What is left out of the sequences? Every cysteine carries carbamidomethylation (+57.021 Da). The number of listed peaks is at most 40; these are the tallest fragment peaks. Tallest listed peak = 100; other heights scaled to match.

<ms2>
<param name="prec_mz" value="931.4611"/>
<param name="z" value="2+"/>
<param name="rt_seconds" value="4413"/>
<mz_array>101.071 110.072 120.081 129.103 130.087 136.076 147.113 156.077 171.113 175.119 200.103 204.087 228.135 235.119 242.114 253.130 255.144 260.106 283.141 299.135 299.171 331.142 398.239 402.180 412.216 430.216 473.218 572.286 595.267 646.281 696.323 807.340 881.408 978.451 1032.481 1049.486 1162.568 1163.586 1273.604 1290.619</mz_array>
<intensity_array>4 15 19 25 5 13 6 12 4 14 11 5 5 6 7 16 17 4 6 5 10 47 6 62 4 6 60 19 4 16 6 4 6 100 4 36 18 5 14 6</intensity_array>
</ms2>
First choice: [Carbamyl]-VGMAAVQLAPGQTFDGEK (very strong, 99%)
Modifications: carbamylation on the N-terminus; Elemental formula: C80H128N22O27S; Mass error: +2.0 ppm; Intensity explained: 79%; Cleavages seen: 12 of 17; Species: Homo sapiens
Marked peaks: 101.071 [imm Q]; 120.081 [imm F]; 129.103 [y1-H2O]; 130.087 [y1-NH3]; 147.113 [y1]; 171.113 [int(AV)]; 200.103 [b2]; 228.135 [int(VQ)]; 260.106 [int(GMA)]; 283.141 [int(PGQ)]; 299.171 [int(AVQ)]; 331.142 [b3]; 402.180 [b4]; 473.218 [b5]; 572.286 [b6]; 595.267 [y5]; 646.281 [int(PGQTFD)]; 696.323 [y6]; 807.340 [y7-NH3]; 881.408 [y8]; 978.451 [y9]; 1032.481 [y10-NH3]; 1049.486 [y10]; 1162.568 [y11]; 1273.604 [y12-NH3]; 1290.619 [y12]

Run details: The biological source of the sample is Homo sapiens. Conditions of this sample: material: liver tissue; method: LC-MS/MS, Q Exactive HF. Digestion was done with trypsin. Fragmentation used: HCD.